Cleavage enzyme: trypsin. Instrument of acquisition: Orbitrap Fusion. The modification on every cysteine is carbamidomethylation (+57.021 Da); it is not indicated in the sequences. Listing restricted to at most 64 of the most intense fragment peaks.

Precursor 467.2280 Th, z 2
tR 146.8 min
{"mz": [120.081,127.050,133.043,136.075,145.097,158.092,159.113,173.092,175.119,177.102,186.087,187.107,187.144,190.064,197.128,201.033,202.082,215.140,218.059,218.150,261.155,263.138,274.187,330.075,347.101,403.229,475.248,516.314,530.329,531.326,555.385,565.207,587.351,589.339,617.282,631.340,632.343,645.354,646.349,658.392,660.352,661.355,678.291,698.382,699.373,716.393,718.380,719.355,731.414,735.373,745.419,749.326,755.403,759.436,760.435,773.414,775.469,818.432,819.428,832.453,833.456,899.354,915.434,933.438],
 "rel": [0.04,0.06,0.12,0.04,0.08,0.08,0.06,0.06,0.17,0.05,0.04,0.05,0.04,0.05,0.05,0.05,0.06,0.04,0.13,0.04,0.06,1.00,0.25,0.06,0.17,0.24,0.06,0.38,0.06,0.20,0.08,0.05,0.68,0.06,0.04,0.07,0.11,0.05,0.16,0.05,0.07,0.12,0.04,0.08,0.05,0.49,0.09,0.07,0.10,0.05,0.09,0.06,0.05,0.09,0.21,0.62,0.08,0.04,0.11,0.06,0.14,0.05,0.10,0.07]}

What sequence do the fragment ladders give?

The neutral mass is 932.441 Da for the 2+ precursor at m/z 467.2280.

y series, C-terminal residue first, counted from water plus a proton (19.018):
y1 175.119: +156.101 = R
y2 274.187: +99.068 = V
y3 403.229: +129.042 = E
y4 516.314: +113.085 = L/I
y5 587.351: +71.037 = A
y6 716.393: +129.042 = E
y7 773.414: +57.021 = G
Mass difference, last y ion to MH+: 160.03 = C(+57.02)

b series, N-terminal residue first, counted from a proton (1.007):
b2 218.059: +217.052 = possibly C(+57.02) + G (order not shown)
b3 347.101: +129.042 = E

The matching sequence is CGEALEVR, which has a calculated mass of 932.439 Da. These steps cannot tell L from I.

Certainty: 0.99
Labelled peaks: a1+ (133.043), y1-NH3+ (158.092), y1+ (175.119), a2+ (190.064), b2+ (218.059), y2+ (274.187), b3+ (347.101), y3+ (403.229), y4+ (516.314), y5+ (587.351), y6-H2O+ (698.382), y6-NH3+ (699.373), y6+ (716.393), y7-H2O+ (755.403), y7+ (773.414)